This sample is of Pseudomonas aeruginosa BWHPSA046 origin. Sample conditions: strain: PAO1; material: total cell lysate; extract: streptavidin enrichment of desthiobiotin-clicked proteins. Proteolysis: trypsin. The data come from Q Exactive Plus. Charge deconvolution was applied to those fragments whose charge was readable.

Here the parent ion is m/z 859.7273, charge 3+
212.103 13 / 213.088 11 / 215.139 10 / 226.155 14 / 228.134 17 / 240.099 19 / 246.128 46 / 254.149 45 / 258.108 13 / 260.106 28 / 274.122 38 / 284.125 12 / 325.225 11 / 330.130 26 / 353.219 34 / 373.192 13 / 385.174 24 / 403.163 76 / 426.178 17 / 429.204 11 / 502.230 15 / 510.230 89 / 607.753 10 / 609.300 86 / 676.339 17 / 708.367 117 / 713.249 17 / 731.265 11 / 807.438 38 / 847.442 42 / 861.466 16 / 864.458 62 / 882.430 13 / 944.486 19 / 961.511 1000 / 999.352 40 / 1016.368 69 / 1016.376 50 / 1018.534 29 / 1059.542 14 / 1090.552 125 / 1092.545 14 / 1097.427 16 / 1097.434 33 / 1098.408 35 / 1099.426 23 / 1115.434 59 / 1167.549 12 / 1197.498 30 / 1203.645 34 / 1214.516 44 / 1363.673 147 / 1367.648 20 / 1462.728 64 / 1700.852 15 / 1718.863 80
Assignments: 510.230 = y4, 609.300 = y5, 708.367 = y6, 807.438 = y7, 864.458 = y8, 961.511 = y9, 1090.552 = y10, 1203.645 = y11, 1363.673 = y12, 1462.728 = y13, 258.108 = b2, 731.265 = b5, 1016.368 = b8, 1115.434 = b9, 1214.516 = b10, 847.442 = y8-17, 944.486 = y9-17, 240.099 = b2-18, 426.178 = b3-18, 713.249 = b5-18, 999.352 = b8-17, 1097.427 = b9-18, 1098.408 = b9-17, 1197.498 = b10-17, 246.128 = int. C(+57.02)L-28, 254.149 = int. PGV, 260.106 = int. VC(+57.02), 274.122 = int. C(+57.02)L, 284.125 = int. EPG, 353.219 = int. PGVV, 373.192 = int. VC(+57.02)L, 403.163 = int. C(+57.02)LE, 502.230 = int. VC(+57.02)LE
Proposed peptide: EQWD(+57.02)DGNNVVC(+57.02)LEPGVVVGYDR [speculative]; or EQWDD(+57.02)GNNVVC(+57.02)LEPGVVVGYDR [speculative]